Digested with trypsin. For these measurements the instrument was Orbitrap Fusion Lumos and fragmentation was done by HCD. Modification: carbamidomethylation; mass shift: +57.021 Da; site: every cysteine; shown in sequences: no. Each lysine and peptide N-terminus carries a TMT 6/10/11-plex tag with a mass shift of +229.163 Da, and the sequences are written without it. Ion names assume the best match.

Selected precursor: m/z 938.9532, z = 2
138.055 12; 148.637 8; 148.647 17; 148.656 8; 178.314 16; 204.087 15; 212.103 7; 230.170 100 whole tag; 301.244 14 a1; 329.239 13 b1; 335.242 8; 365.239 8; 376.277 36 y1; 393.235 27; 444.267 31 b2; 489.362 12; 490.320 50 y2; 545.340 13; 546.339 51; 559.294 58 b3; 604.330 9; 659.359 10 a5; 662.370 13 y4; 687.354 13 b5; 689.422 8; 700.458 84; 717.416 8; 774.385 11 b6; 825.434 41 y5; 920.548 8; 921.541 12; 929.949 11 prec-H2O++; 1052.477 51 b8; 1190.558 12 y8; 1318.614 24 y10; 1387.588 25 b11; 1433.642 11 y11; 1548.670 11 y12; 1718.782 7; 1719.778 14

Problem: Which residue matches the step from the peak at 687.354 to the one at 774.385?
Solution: The gap amounts to 87.031; the matching residue is serine (S) at residue mass 87.032.

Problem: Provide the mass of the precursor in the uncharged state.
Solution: The neutral mass is 1875.892 Da, from (m/z − 1.00728) × 2.

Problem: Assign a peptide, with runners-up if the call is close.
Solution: VDN(+0.98)GASYDYGDNK - firm